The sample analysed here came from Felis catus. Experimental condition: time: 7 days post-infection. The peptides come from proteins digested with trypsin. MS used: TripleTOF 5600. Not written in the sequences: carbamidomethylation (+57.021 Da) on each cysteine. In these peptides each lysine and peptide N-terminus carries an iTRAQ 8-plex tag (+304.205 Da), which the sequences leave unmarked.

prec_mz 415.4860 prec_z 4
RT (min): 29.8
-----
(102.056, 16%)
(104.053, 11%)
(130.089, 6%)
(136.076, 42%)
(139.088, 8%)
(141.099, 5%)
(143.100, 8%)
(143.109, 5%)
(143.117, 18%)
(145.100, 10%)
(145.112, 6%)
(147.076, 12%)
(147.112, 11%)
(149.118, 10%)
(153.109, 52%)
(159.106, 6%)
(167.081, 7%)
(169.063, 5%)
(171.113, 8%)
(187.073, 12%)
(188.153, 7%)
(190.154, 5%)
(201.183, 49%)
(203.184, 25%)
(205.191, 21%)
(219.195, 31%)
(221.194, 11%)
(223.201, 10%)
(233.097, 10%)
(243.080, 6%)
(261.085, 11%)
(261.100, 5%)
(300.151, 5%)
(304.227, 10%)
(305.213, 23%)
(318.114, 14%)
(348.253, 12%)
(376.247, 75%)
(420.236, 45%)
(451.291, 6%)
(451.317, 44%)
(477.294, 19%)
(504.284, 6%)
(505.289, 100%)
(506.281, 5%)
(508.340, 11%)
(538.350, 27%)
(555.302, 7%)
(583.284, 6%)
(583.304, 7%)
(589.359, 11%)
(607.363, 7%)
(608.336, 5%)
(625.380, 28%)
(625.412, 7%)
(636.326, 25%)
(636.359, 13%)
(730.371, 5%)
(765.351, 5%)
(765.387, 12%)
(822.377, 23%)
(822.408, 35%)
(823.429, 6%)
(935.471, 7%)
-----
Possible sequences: {"AEMEGLVSSK": 0.99}
PTMs: only the fixed ones | Formula: C57[13C]14H123N17[15N]2O23S | Precursor error: -1.3 ppm | Share of listed intensity explained: 42% | Bond coverage: 9 of 9 | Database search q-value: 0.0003 | From protein: Myosin heavy chain 11 (MYH11, A0ABI7XLU1) | Position in protein: 1518-1527 | Precursor neutral mass: 1657.915 Da
Ion assignments:
y1: 451.32
y2: 538.35
y3: 625.38
b1: 376.25
b2: 505.29
b3: 636.33
b4: 765.39
b5: 822.41
b6: 935.47
y3-H2O: 607.36
a1: 348.25
a2: 477.29
a3: 608.34
imm E: 102.06
imm M: 104.05
whole tag: 305.21